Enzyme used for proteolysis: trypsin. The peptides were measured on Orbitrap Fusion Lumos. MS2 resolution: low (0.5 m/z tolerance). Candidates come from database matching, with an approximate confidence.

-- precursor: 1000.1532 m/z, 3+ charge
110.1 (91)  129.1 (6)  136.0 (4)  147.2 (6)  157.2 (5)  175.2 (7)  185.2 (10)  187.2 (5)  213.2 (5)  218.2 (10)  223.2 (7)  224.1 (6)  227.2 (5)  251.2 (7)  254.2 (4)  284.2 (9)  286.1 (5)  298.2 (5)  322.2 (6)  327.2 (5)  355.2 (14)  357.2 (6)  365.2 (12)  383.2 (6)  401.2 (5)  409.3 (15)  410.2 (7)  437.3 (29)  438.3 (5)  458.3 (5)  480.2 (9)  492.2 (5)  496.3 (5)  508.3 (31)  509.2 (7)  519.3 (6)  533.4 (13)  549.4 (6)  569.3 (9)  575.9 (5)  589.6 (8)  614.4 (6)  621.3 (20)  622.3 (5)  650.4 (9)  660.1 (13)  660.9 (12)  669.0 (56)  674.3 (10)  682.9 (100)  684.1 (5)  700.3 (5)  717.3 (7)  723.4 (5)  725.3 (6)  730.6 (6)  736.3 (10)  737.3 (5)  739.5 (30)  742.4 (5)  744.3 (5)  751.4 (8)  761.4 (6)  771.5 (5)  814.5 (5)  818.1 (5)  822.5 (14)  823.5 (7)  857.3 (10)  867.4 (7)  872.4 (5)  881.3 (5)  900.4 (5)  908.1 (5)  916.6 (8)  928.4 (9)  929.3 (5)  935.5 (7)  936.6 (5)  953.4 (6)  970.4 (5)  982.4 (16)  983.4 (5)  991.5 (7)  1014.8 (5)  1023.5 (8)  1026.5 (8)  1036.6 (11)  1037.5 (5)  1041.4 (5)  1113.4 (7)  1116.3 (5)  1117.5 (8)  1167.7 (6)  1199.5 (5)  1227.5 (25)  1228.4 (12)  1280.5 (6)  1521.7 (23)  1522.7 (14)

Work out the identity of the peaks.
682.9 [b12++] | 110.1 [imm(H)] | 508.3 [b5+] | 739.5 [b13++] | 437.3 [b4+] | 1227.5 [b11+] | 1521.7 [y15+] | 621.3 [b6+] | 982.4 [b9+] | 409.3 [a4+] | 1522.7 [y15+ isotope] | 822.5 [y8+] | 365.2 [y3+] | 1228.4 [b11+ isotope] | 1036.6 [y10+] | 218.2 [y2+] | 736.3 [b7+] | 650.4 [y6+] | 480.2 [a5+] | 916.6 [b17++] | 751.4 [y7+] | 1113.4 [b10+] | 935.5 [y9+] | 823.5 [y8+ isotope] | 509.2 [b5+ isotope] | 867.4 [b8+] | 549.4 [y5+] | 1167.7 [y11+] | 129.1 [y1-H2O+] | 761.4 [y15++] | 147.2 [y1+] | 936.6 [y9+ isotope] | 737.3 [b7+ isotope] | 983.4 [b9+ isotope] | 187.2 [b2+] | 818.1 [y16++] | 438.3 [b4+ isotope] | 622.3 [b6+ isotope] | 1037.5 [y10+ isotope]

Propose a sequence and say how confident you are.
- GELHAIDMDMNHIPDAAMTIATTALFAK, 0.99

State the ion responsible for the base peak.
The peak at m/z 682.9 is b12++: the first 12 residues (GELHAIDMDMNH), charge 2+.